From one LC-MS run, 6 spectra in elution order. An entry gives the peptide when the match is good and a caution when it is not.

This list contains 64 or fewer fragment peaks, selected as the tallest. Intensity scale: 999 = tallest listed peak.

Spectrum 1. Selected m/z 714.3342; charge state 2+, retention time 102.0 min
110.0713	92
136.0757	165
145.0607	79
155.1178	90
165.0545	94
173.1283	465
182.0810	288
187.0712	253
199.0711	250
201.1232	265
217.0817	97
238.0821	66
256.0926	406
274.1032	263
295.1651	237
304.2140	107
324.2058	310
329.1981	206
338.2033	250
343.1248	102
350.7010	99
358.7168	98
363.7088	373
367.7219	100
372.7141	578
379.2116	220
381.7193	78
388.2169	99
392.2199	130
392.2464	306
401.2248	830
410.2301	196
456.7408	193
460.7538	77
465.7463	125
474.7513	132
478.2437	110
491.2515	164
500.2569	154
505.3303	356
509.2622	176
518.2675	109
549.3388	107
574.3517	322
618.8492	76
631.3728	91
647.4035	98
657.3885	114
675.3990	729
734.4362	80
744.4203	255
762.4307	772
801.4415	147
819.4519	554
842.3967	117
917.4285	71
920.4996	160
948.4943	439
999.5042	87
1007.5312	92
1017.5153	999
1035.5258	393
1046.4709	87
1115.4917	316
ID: [+304.2071]-SLS[+79.9663]TSGESLY, probability 0.95; or [+304.2071]-SLST[+79.9663]SGESLY, probability 0.05
Peak labels for the first candidate:
110.0713	92	?
136.0757	165	Y immonium
145.0607	79	?
155.1178	90	?
165.0545	94	?
173.1283	465	?
182.0810	288	y1
187.0712	253	?
199.0711	250	?
201.1232	265	?
217.0817	97	?
238.0821	66	?
256.0926	406	SGE-H2O internal
274.1032	263	SGE internal
295.1651	237	y2
304.2140	107	?
324.2058	310	?
329.1981	206	?
338.2033	250	?
343.1248	102	?
350.7010	99	?
358.7168	98	?
363.7088	373	?
367.7219	100	?
372.7141	578	?
379.2116	220	?
381.7193	78	?
388.2169	99	?
392.2199	130	?
392.2464	306	b1
401.2248	830	?
410.2301	196	?
456.7408	193	?
460.7538	77	?
465.7463	125	?
474.7513	132	?
478.2437	110	?
491.2515	164	?
500.2569	154	?
505.3303	356	b2
509.2622	176	?
518.2675	109	?
549.3388	107	?
574.3517	322	b3-H3PO4
618.8492	76	?
631.3728	91	?
647.4035	98	?
657.3885	114	?
675.3990	729	b4-H3PO4
734.4362	80	?
744.4203	255	?
762.4307	772	b5-H3PO4
801.4415	147	?
819.4519	554	b6-H3PO4
842.3967	117	b5-H2O
917.4285	71	b6
920.4996	160	?
948.4943	439	b7-H3PO4
999.5042	87	?
1007.5312	92	?
1017.5153	999	?
1035.5258	393	b8-H3PO4
1046.4709	87	b7
1115.4917	316	b8-H2O

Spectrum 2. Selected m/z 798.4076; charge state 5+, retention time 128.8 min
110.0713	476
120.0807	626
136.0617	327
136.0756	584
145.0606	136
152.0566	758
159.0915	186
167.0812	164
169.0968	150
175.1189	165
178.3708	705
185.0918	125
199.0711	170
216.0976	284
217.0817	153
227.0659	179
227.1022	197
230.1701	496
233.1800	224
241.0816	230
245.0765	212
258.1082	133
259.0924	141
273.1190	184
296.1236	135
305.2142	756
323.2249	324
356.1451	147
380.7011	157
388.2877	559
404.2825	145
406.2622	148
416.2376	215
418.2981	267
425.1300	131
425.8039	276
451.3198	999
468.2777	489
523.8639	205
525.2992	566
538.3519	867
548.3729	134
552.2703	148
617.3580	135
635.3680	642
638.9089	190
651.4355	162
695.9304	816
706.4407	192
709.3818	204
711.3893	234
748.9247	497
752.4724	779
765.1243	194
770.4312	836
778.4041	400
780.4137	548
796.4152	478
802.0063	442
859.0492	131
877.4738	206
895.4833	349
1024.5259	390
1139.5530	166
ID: [+304.2071]-IK[+304.2071]PVTENLVLPS[+79.9663]HTGFC[+57.0215]QS[+79.9663]SGDEALSK[+304.2071] with an M+1 precursor, probability 0.20; or [+304.2071]-IK[+304.2071]PVTENLVLPS[+79.9663]HTGFC[+57.0215]QSS[+79.9663]GDEALSK[+304.2071] with an M+1 precursor, probability 0.20; or [+304.2071]-IK[+304.2071]PVTENLVLPSHTGFC[+57.0215]QS[+79.9663]S[+79.9663]GDEALSK[+304.2071] with an M+1 precursor, probability 0.20; or [+304.2071]-IK[+304.2071]PVTENLVLPS[+79.9663]HT[+79.9663]GFC[+57.0215]QSSGDEALSK[+304.2071] with an M+1 precursor, probability 0.10; or none of these, probability 0.30
Peak labels for the first candidate:
110.0713	476	H immonium
120.0807	626	F immonium
136.0617	327	?
136.0756	584	?
145.0606	136	?
152.0566	758	?
159.0915	186	?
167.0812	164	?
169.0968	150	?
175.1189	165	?
178.3708	705	?
185.0918	125	?
199.0711	170	?
216.0976	284	?
217.0817	153	?
227.0659	179	?
227.1022	197	?
230.1701	496	?
233.1800	224	?
241.0816	230	?
245.0765	212	?
258.1082	133	?
259.0924	141	?
273.1190	184	?
296.1236	135	?
305.2142	756	tag ion
323.2249	324	?
356.1451	147	?
380.7011	157	?
388.2877	559	?
404.2825	145	?
406.2622	148	?
416.2376	215	?
418.2981	267	b1
425.1300	131	?
425.8039	276	b2^2
451.3198	999	y1
468.2777	489	?
523.8639	205	b4^2
525.2992	566	?
538.3519	867	y2
548.3729	134	?
552.2703	148	?
617.3580	135	?
635.3680	642	?
638.9089	190	b6^2
651.4355	162	y3
695.9304	816	b7^2
706.4407	192	?
709.3818	204	?
711.3893	234	?
748.9247	497	?
752.4724	779	b8^2
765.1243	194	?
770.4312	836	?
778.4041	400	?
780.4137	548	?
796.4152	478	?
802.0063	442	b9^2
859.0492	131	?
877.4738	206	?
895.4833	349	?
1024.5259	390	?
1139.5530	166	?

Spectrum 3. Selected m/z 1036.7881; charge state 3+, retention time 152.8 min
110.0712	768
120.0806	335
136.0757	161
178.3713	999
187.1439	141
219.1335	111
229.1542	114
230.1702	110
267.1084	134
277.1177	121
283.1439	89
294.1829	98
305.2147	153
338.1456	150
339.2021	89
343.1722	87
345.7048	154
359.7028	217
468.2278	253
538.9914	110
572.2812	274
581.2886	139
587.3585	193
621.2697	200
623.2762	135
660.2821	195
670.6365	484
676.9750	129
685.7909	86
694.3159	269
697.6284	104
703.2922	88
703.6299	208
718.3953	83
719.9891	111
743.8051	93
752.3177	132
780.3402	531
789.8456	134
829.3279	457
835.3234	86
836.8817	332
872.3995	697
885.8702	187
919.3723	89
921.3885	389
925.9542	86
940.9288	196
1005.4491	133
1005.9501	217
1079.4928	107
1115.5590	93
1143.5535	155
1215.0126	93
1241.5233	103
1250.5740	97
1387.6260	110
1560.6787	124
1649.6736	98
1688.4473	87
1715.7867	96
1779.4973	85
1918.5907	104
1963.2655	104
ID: [+304.2071]-RGS[+79.9663]MFYDEDGDLAHEFYEETIVT, probability 0.99
Peak labels:
110.0712	768	H immonium
120.0806	335	F immonium
136.0757	161	Y immonium
178.3713	999	?
187.1439	141	?
219.1335	111	y2
229.1542	114	?
230.1702	110	?
267.1084	134	HE internal
277.1177	121	EF internal
283.1439	89	?
294.1829	98	b3-H3PO4^2
305.2147	153	tag ion
338.1456	150	AHE internal
339.2021	89	?
343.1722	87	b3^2
345.7048	154	?
359.7028	217	b4-H3PO4^2
468.2278	253	?
538.9914	110	?
572.2812	274	b7-H3PO4^2
581.2886	139	?
587.3585	193	b3-H3PO4
621.2697	200	b7^2
623.2762	135	?
660.2821	195	?
670.6365	484	?
676.9750	129	?
685.7909	86	b8^2
694.3159	269	b9-H3PO4^2
697.6284	104	?
703.2922	88	?
703.6299	208	?
718.3953	83	b4-H3PO4
719.9891	111	?
743.8051	93	?
752.3177	132	?
780.3402	531	b11-H3PO4^2
789.8456	134	?
829.3279	457	b11^2
835.3234	86	?
836.8817	332	b12-H3PO4^2
872.3995	697	b13-H3PO4^2
885.8702	187	b12^2
919.3723	89	?
921.3885	389	b13^2
925.9542	86	?
940.9288	196	b14-H3PO4^2
1005.4491	133	b15-H3PO4^2
1005.9501	217	b15-H3PO4^2 13C
1079.4928	107	?
1115.5590	93	?
1143.5535	155	b7-H3PO4
1215.0126	93	?
1241.5233	103	b7
1250.5740	97	?
1387.6260	110	b9-H3PO4
1560.6787	124	?
1649.6736	98	?
1688.4473	87	?
1715.7867	96	?
1779.4973	85	?
1918.5907	104	?
1963.2655	104	?

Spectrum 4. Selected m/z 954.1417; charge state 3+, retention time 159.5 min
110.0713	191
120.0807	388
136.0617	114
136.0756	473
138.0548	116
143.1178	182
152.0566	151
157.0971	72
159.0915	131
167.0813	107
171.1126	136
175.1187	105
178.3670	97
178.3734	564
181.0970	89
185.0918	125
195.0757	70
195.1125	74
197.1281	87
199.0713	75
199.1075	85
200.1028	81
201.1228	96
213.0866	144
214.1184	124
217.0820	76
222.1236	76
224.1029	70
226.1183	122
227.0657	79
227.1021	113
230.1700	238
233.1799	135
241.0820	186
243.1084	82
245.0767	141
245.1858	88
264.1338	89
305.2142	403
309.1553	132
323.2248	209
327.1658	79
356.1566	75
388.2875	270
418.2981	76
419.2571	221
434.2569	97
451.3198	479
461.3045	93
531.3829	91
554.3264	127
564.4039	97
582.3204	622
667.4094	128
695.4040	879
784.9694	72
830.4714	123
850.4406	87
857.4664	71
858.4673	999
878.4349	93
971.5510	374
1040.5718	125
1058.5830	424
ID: [+304.2071]-NYLYLSPSGNTSPPGS[+79.9663]PTQNVGLL, probability 0.45; or [+304.2071]-NYLYLSPSGNTS[+79.9663]PPGSPTQNVGLL, probability 0.20; or [+304.2071]-NYLYLSPSGNTSPPGSPT[+79.9663]QNVGLL, probability 0.10; or [+304.2071]-NYLYLSPS[+79.9663]GNTSPPGSPTQNVGLL, probability 0.05; or none of these, probability 0.20
Peak labels for the first candidate:
110.0713	191	?
120.0807	388	?
136.0617	114	?
136.0756	473	Y immonium
138.0548	116	?
143.1178	182	?
152.0566	151	?
157.0971	72	?
159.0915	131	?
167.0813	107	?
171.1126	136	?
175.1187	105	?
178.3670	97	?
178.3734	564	?
181.0970	89	?
185.0918	125	?
195.0757	70	?
195.1125	74	?
197.1281	87	?
199.0713	75	?
199.1075	85	?
200.1028	81	?
201.1228	96	?
213.0866	144	?
214.1184	124	?
217.0820	76	?
222.1236	76	?
224.1029	70	?
226.1183	122	?
227.0657	79	?
227.1021	113	?
230.1700	238	?
233.1799	135	?
241.0820	186	?
243.1084	82	?
245.0767	141	?
245.1858	88	y2
264.1338	89	?
305.2142	403	tag ion
309.1553	132	PTQ-H2O internal
323.2248	209	?
327.1658	79	PTQ internal
356.1566	75	PSGN internal
388.2875	270	?
418.2981	76	?
419.2571	221	b1
434.2569	97	?
451.3198	479	?
461.3045	93	?
531.3829	91	?
554.3264	127	a2
564.4039	97	?
582.3204	622	b2
667.4094	128	a3
695.4040	879	b3
784.9694	72	?
830.4714	123	a4
850.4406	87	?
857.4664	71	?
858.4673	999	b4
878.4349	93	?
971.5510	374	b5
1040.5718	125	b6-H2O
1058.5830	424	b6

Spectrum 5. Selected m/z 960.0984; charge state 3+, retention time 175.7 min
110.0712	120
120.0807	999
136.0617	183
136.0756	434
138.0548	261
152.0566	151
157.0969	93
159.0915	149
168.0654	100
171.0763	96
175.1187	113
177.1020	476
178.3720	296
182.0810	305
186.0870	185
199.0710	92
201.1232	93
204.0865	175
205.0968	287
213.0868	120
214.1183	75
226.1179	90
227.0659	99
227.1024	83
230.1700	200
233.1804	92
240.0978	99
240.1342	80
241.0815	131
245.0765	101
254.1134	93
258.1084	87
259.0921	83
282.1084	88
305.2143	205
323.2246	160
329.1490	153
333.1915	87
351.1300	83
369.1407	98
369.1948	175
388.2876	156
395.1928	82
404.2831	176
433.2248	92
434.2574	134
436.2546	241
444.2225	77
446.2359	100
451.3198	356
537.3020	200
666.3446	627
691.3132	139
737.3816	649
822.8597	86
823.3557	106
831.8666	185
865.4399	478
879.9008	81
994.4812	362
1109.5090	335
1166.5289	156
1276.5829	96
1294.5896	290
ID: [+304.2071]-MTEAQEDGQSTS[+79.9663]ELIGQFGVGFY, probability 0.60; or [+304.2071]-MTEAQEDGQST[+79.9663]SELIGQFGVGFY, probability 0.30; or [+304.2071]-MTEAQEDGQS[+79.9663]TSELIGQFGVGFY, probability 0.05
Peak labels for the first candidate:
110.0712	120	?
120.0807	999	F immonium
136.0617	183	?
136.0756	434	Y immonium
138.0548	261	?
152.0566	151	?
157.0969	93	GV internal
159.0915	149	?
168.0654	100	?
171.0763	96	?
175.1187	113	?
177.1020	476	FG-CO internal
178.3720	296	?
182.0810	305	y1
186.0870	185	GQ internal
199.0710	92	?
201.1232	93	?
204.0865	175	?
205.0968	287	FG internal
213.0868	120	?
214.1183	75	GVG internal
226.1179	90	?
227.0659	99	ED-H2O internal
227.1024	83	?
230.1700	200	?
233.1804	92	?
240.0978	99	QE-H2O internal
240.1342	80	?
241.0815	131	?
245.0765	101	ED internal
254.1134	93	?
258.1084	87	QE internal
259.0921	83	?
282.1084	88	?
305.2143	205	tag ion
323.2246	160	?
329.1490	153	y2
333.1915	87	?
351.1300	83	?
369.1407	98	?
369.1948	175	?
388.2876	156	?
395.1928	82	?
404.2831	176	?
433.2248	92	?
434.2574	134	?
436.2546	241	b1
444.2225	77	?
446.2359	100	IGQF internal
451.3198	356	?
537.3020	200	b2
666.3446	627	b3
691.3132	139	?
737.3816	649	b4
822.8597	86	?
823.3557	106	?
831.8666	185	?
865.4399	478	b5
879.9008	81	?
994.4812	362	b6
1109.5090	335	b7
1166.5289	156	b8
1276.5829	96	b9-H2O
1294.5896	290	b9

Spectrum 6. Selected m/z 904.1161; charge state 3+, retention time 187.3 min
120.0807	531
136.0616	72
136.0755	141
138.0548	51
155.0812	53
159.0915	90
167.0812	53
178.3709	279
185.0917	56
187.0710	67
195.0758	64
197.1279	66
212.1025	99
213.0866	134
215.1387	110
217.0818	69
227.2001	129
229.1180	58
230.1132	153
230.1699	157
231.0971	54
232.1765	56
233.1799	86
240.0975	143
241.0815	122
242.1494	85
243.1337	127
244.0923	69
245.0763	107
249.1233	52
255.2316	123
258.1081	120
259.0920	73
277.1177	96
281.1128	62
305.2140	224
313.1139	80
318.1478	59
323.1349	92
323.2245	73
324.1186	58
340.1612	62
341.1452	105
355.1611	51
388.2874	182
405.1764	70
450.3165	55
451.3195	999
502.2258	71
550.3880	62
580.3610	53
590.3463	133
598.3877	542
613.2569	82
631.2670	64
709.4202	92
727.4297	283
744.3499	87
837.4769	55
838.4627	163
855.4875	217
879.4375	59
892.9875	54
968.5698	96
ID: IEGGSSNVFSMFEQTQIQEFK[+304.2071], probability 0.90
Peak labels:
120.0807	531	F immonium
136.0616	72	?
136.0755	141	?
138.0548	51	?
155.0812	53	?
159.0915	90	?
167.0812	53	?
178.3709	279	?
185.0917	56	?
187.0710	67	EG internal
195.0758	64	?
197.1279	66	?
212.1025	99	QT-H2O internal
213.0866	134	?
215.1387	110	a2
217.0818	69	?
227.2001	129	?
229.1180	58	?
230.1132	153	QT internal
230.1699	157	?
231.0971	54	?
232.1765	56	?
233.1799	86	?
240.0975	143	EQ-H2O internal
241.0815	122	?
242.1494	85	QI internal
243.1337	127	b2
244.0923	69	EGG internal
245.0763	107	?
249.1233	52	FE-CO internal
255.2316	123	?
258.1081	120	EQ internal
259.0920	73	?
277.1177	96	FE internal
281.1128	62	?
305.2140	224	tag ion
313.1139	80	?
318.1478	59	?
323.1349	92	?
323.2245	73	?
324.1186	58	?
340.1612	62	?
341.1452	105	?
355.1611	51	?
388.2874	182	?
405.1764	70	FEQ internal
450.3165	55	?
451.3195	999	y1
502.2258	71	?
550.3880	62	?
580.3610	53	?
590.3463	133	?
598.3877	542	y2
613.2569	82	?
631.2670	64	?
709.4202	92	y3-H2O
727.4297	283	y3
744.3499	87	b8
837.4769	55	y4-H2O
838.4627	163	y4-NH3
855.4875	217	y4
879.4375	59	?
892.9875	54	?
968.5698	96	y5

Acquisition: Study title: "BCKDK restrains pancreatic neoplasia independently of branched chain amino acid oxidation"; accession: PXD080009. Material from Mus musculus was analysed. Mouse pancreas tissue from a KRAS G12D PanIN model was analysed to study the role of BCKDK and BCKDH complex loss in pancreatic neoplasia. Phosphopeptides were enriched and quantified with TMT 16-plex labelling. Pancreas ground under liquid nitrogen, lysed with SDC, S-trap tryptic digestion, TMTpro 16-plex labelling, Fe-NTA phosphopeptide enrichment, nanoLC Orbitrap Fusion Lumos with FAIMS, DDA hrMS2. Conditions of this sample: material: pancreas tissue; extract: phosphopeptide enrichment (Fe-NTA). Peptides were produced with trypsin as the protease. MS/MS on Orbitrap Fusion Lumos, fragmentation by HCD.